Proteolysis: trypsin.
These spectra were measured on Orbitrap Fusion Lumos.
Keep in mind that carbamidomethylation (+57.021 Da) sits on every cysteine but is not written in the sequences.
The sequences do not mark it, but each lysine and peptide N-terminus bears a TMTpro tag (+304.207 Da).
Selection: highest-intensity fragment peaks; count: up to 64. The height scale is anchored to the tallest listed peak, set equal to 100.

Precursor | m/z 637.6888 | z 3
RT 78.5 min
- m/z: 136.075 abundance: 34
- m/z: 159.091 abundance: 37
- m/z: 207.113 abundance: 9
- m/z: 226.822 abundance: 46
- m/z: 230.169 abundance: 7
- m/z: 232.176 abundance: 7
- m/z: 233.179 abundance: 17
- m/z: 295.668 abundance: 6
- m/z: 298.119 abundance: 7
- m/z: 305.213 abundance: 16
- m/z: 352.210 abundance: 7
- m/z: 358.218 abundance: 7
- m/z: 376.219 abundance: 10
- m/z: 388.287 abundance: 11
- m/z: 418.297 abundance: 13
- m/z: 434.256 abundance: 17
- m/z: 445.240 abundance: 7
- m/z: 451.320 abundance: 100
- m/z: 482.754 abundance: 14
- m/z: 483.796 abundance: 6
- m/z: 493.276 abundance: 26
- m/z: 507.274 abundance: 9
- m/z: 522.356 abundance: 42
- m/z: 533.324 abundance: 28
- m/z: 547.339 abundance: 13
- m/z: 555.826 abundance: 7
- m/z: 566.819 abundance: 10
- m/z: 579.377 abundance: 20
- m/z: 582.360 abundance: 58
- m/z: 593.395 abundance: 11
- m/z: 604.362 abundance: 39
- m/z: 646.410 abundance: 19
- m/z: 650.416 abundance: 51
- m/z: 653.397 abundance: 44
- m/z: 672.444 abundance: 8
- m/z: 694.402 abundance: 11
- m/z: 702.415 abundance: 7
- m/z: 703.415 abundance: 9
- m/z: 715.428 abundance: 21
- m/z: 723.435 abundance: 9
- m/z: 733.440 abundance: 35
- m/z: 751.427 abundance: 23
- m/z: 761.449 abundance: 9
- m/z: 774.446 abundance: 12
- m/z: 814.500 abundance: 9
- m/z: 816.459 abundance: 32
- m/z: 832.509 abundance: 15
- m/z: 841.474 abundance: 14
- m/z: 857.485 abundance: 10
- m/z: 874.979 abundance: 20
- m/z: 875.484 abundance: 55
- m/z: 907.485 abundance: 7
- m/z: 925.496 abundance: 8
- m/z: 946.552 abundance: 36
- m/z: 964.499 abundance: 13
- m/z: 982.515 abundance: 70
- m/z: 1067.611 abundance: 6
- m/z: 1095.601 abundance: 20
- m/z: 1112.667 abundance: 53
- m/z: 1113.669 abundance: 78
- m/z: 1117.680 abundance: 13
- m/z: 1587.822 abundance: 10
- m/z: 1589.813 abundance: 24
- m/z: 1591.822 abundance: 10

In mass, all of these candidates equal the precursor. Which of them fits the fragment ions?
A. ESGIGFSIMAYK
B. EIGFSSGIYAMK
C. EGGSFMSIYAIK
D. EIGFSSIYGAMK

B, namely EIGFSSGIYAMK. Matching b and y ions: 5 for A, 11 for B, 2 for C and 8 for D.

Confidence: 99%
Interpreted peaks: 136.075 -> Y immonium; 305.213 -> whole tag; 434.256 -> b1; 451.320 -> y1; 547.339 -> b2; 582.360 -> y2; 604.362 -> b3; 653.397 -> y3; 723.435 -> a4; 751.427 -> b4; 816.459 -> y4; 907.485 -> b6-H2O; 925.496 -> b6; 964.499 -> b7-H2O; 982.515 -> b7; 1067.611 -> a8; 1095.601 -> b8
Probable second peptide in the scan: LDISVNWQGAAK, charge 3, m/z 637.37; its peaks: 522.356 -> y2; 533.324 -> b2; 593.395 -> y3; 646.410 -> b3; 650.416 -> y4; 733.440 -> b4; 832.509 -> b5; 946.552 -> b6